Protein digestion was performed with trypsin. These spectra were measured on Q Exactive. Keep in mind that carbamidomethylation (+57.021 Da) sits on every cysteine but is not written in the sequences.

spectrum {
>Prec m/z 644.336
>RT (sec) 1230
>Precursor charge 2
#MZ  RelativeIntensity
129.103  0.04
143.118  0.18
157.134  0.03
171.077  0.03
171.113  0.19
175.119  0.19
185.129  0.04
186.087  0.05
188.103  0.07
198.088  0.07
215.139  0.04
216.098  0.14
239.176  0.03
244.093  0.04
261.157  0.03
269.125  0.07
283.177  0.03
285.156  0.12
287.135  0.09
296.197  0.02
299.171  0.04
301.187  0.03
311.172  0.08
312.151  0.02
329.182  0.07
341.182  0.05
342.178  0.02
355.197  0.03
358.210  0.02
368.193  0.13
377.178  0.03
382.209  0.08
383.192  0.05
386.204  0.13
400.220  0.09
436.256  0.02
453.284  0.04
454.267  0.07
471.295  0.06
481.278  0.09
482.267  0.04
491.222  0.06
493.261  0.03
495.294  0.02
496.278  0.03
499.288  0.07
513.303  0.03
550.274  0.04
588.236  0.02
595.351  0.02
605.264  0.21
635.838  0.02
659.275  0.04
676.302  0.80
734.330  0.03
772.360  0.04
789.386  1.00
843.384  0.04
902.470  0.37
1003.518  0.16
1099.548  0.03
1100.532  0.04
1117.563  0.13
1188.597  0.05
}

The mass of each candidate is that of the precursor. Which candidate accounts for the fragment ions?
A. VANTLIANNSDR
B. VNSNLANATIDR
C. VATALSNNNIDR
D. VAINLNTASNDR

A; VANTLIANNSDR. b and y ion matches: 14 for A, 2 for B, 4 for C and 5 for D.

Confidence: 99%
Annotated peaks: y_1 = 175.119 | y_3 = 377.178 | y_4 = 491.222 | y_5 = 605.264 | y_6 = 676.302 | y_7 = 789.386 | y_8 = 902.470 | y_9 = 1003.518 | y_10 = 1117.563 | y_11 = 1188.597 | b_2 = 171.113 | b_3 = 285.156 | b_4 = 386.204 | b_5 = 499.288 | y_5-NH3 = 588.236 | y_6-NH3 = 659.275 | y_7-NH3 = 772.360 | y_9-H2O²⁺ = 493.261 | y_10-H2O = 1099.548 | y_10-NH3 = 1100.532 | y_10-H2O²⁺ = 550.274 | b_4-H2O = 368.193 | b_5-H2O = 481.278 | b_6-NH3 = 595.351 | a_2 = 143.118 | a_4 = 358.210 | a_5 = 471.295 | int(IA-CO) = 157.134 | int(IA) = 185.129 | int(AN) = 186.087 | int(NT-CO) = 188.103 | int(NT-H2O) = 198.088 | int(TL) = 215.139 | int(NT) = 216.098 | int(ANT-H2O) = 269.125 | int(ANT) = 287.135 | int(IAN) = 299.171 | int(NTL-H2O) = 311.172 | int(NTL) = 329.182 | int(ANTL) = 400.220